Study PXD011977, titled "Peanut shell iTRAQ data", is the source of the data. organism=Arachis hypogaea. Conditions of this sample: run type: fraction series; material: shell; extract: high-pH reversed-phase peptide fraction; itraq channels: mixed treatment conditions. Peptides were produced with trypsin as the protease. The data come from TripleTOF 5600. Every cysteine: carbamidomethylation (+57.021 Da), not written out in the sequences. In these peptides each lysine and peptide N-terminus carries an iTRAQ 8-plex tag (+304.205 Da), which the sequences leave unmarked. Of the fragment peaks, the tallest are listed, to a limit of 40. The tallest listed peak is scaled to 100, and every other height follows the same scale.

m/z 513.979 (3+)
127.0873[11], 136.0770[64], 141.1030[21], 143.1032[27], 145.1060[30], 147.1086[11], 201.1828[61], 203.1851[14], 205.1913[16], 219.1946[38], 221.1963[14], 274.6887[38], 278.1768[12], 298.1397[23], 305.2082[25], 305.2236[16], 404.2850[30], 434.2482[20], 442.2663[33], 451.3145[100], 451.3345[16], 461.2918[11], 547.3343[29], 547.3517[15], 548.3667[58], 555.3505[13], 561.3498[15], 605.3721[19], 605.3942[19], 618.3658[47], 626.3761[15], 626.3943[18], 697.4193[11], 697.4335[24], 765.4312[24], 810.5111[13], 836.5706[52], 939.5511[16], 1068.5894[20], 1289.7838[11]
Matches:
1) ELAFLNPK | secure
Modified residues: only the fixed ones; Theoretical neutral mass: 1538.9282 Da; Bonds covered: 6 of 7; Precursor neutral mass: 1538.915 Da; Residues whose order the peaks leave open: L5-N6
Identified fragments: y2++ at 274.6887, intact tag at 305.2082, b1 at 434.2482, y1 at 451.3145, b2 at 547.3343, y2 at 548.3667, b3 at 618.3658, b4 at 765.4312